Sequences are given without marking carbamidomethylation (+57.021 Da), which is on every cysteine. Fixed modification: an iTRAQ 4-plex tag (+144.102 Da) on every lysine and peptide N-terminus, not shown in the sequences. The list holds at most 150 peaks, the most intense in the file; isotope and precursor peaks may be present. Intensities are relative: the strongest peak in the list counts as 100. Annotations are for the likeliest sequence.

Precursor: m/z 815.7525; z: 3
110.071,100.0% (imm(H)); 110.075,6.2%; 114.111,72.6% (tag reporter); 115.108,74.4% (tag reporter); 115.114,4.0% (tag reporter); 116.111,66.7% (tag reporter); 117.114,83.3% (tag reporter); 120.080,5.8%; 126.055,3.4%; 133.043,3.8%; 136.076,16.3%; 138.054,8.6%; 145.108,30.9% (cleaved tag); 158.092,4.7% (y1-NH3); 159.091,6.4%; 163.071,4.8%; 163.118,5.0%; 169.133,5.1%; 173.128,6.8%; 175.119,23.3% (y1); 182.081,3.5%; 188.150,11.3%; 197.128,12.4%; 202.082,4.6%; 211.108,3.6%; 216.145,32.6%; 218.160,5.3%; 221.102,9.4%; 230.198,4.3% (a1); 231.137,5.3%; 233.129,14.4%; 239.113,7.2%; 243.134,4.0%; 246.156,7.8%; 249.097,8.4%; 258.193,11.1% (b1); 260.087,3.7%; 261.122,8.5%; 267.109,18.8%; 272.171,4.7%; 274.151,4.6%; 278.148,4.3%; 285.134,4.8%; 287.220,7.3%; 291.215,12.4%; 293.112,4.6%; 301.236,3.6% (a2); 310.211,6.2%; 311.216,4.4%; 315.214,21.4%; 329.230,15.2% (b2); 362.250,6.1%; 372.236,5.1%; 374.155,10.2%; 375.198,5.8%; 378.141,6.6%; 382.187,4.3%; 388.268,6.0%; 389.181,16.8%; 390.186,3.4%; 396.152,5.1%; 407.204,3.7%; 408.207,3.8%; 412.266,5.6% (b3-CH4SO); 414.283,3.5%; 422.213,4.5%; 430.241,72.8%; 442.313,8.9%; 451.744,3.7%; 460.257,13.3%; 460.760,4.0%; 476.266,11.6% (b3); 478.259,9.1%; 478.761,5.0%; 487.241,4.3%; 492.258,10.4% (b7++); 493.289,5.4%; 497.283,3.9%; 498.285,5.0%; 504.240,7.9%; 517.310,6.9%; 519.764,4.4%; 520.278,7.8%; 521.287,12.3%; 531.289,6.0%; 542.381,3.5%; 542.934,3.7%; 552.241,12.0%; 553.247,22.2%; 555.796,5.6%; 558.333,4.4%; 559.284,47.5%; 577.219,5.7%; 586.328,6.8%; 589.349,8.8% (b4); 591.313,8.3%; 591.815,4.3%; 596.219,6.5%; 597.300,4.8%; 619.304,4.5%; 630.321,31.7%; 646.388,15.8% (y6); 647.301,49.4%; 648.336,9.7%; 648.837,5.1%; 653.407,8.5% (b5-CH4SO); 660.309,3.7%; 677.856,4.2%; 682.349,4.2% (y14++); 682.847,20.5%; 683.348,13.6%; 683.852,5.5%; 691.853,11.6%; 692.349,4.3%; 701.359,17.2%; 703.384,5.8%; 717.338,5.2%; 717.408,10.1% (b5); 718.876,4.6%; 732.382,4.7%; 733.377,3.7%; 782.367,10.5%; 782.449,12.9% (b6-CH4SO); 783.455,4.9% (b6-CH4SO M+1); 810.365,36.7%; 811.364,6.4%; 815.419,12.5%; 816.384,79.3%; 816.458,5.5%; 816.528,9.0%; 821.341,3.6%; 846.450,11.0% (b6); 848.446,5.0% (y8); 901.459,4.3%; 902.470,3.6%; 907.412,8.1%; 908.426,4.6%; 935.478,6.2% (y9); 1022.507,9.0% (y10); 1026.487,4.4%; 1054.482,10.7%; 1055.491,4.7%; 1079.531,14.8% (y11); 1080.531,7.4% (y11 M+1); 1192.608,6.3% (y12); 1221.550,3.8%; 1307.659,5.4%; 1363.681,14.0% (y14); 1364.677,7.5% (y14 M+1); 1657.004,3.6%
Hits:
1) LAM[Oxidation]LQEHVGNLGSSSDLASTVR (99%)
Mods: oxidation on M3; Molecular formula: C99[13C]3H173N30[15N]O36S; Calculated mass: 2444.2451 Da; Bond coverage: 15 of 21; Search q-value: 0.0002; From protein: Cytoskeleton-associated protein 4 (Ckap4, Q8BMK4)

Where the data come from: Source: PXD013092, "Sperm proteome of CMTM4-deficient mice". The biological source of the sample is Mus musculus. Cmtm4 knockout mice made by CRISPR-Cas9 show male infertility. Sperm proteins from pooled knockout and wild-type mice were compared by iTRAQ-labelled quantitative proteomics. Conditions of this sample: material: sperm; itraq mix: Cmtm4 knockout and wild type. Protein cleavage by trypsin. The peptides were measured on Q Exactive.